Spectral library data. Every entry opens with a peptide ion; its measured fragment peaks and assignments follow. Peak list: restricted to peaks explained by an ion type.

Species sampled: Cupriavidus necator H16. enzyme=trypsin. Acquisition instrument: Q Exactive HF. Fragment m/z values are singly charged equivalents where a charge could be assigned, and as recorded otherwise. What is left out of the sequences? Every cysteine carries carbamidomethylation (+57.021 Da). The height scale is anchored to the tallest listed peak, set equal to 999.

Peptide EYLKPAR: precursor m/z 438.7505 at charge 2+
[
102.055: 118 = a1
112.087: 29 = R-NH3 immonium
136.076: 465 = Y immonium
141.102: 41 = internal-PA-CO
158.093: 51 = y1-NH3
169.098: 54 = internal-PA
175.119: 391 = y1
242.186: 102 = internal-LK
265.118: 655 = a2
275.101: 63 = b2-H2O
293.113: 121 = b2
325.199: 32 = y3-H2O
326.182: 104 = y3-NH3
343.209: 999 = y3
471.303: 416 = y4
584.389: 361 = y5
]
Posterior probability: 95%

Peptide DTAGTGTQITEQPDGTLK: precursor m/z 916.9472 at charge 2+
[
101.071: 124 = Q immonium
129.102: 144 = y1-H2O
130.086: 104 = y1-NH3
131.082: 72 = internal-GT-CO
141.066: 110 = internal-GT-H2O
147.113: 222 = y1
159.076: 181 = internal-GT
189.087: 177 = a2
198.087: 76 = internal-GTG-H2O
199.072: 539 = b2-H2O
212.103: 91 = internal-TQ-H2O
216.099: 81 = internal-GTG
217.081: 291 = b2
230.113: 211 = internal-TQ
260.196: 85 = y2
270.109: 379 = b3-H2O
287.135: 112 = internal-GTQ
327.132: 179 = b4-H2O
345.140: 164 = b4
359.154: 93 = internal-TEQ
361.244: 83 = y3
418.266: 389 = y4
428.177: 165 = b5-H2O
446.187: 111 = b5
533.290: 103 = y5
586.245: 82 = b7-H2O
630.348: 999 = y6
740.387: 72 = y7-H2O
741.377: 196 = y7-NH3
758.401: 160 = y7
887.438: 137 = y8
988.495: 697 = y9
1101.577: 230 = y10
1229.650: 123 = y11
1330.671: 127 = y12
1387.700: 259 = y13
]
Posterior probability: 99%